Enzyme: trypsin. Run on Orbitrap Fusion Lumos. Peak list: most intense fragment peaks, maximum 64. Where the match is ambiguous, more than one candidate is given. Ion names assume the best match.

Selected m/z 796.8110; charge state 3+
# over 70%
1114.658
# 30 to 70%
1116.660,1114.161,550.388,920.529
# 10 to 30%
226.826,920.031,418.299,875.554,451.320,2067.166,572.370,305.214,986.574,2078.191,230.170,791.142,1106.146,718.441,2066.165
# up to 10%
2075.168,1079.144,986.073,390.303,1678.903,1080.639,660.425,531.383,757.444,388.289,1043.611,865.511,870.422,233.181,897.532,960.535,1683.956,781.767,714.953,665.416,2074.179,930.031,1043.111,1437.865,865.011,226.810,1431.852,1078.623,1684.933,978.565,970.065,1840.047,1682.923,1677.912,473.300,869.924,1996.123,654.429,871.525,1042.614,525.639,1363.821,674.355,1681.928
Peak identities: {"451.320": "y1 +K[+304.2071]", "550.388": "y2 +V", "897.532": "y5 +PLD[+21.9819]", "665.416": "y6^2+ +K[+304.2071]", "714.953": "y7^2+ +V", "865.011": "y10^2+ +NGE", "986.073": "y12^2+ +LE", "418.299": "b1 +[+304.2071]-I", "531.383": "b2 +L", "660.425": "b3 +E", "960.535": "b6 +NGE", "920.031": "b11^2+", "1840.047": "y11-H2O", "920.529": "y11-H2O^2+", "757.444": "b4-NH3", "390.303": "a1", "791.142": "parent-NH3^3+", "718.441": "internal GEVK[+304.2071]", "305.214": "tag ion", "865.511": "y10^2+ 13C", "986.574": "y12^2+ 13C"}
Best hit: [+304.2071]-ILENGEVK[+304.2071]PLDVK[+304.2071] + a sodium ion in place of a proton (+21.982 Da) (site open) (90%)